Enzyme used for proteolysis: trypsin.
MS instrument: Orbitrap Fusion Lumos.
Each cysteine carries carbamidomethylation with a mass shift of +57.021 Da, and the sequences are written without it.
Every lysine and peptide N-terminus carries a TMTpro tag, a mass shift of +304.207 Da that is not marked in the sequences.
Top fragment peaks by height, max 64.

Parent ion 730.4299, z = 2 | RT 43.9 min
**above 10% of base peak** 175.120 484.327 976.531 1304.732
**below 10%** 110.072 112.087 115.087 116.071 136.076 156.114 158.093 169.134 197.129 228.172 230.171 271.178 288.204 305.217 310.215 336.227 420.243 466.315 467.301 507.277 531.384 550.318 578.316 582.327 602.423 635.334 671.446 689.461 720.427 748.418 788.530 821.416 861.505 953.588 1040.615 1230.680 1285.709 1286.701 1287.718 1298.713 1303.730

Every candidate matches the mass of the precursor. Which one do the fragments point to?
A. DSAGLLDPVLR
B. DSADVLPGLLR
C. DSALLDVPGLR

Answer: A
Count of matched b and y ions: 12 for A, 8 for B and 9 for C.

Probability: 99%
Fragment assignments:
112.09 R-NH3 immonium
158.09 y1-NH3
169.13 internal PV-CO
175.12 y1
197.13 internal PV
271.18 y2-NH3
288.20 y2
305.22 intact tag
310.22 internal PVL
420.24 b1
466.32 y4-H2O
467.30 y4-NH3
484.33 y4
507.28 b2
550.32 a3
578.32 b3
582.33 y5-NH3
635.33 b4
720.43 a5
748.42 b5
861.51 b6
953.59 y9
976.53 b7
1040.62 y10